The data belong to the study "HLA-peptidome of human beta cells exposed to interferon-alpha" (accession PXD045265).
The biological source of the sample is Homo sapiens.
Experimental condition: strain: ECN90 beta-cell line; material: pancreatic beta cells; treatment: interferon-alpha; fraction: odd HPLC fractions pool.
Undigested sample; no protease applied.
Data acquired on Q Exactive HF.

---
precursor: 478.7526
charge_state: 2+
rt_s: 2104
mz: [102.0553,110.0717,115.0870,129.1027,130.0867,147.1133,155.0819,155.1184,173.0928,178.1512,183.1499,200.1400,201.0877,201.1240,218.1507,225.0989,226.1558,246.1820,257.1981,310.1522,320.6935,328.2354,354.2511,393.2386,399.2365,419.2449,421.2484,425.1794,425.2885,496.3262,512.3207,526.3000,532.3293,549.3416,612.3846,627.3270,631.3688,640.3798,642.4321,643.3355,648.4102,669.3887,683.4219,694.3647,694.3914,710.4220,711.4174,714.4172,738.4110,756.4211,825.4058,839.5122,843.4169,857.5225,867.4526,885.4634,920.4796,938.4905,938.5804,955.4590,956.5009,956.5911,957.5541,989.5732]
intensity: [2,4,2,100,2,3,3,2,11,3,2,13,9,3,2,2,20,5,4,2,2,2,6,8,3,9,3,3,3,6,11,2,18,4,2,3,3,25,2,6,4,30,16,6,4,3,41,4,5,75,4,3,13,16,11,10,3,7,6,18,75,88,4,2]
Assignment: AESHIRMI
Confidence in the match: 0.99
Chemical formula: C40H69N13O12S
Theoretical neutral mass: 955.4909 Da
Mass error: -0.3 ppm
Matched intensity: 35%
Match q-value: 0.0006
Protein match: Aryl hydrocarbon receptor (AHR, P35869)
Protein's organism: Homo sapiens
Measured neutral mass: 955.491 Da
Fragment matches: 102.0553 E immonium, 110.0717 H immonium, 173.0928 a2, 201.0877 b2, 419.2449 y3, 425.1794 b4, 532.3293 y4, 669.3887 y5, 694.3647 b6, 738.4110 y6-H2O, 756.4211 y6, 825.4058 b7, 867.4526 y7-H2O, 885.4634 y7, 956.5009 precursor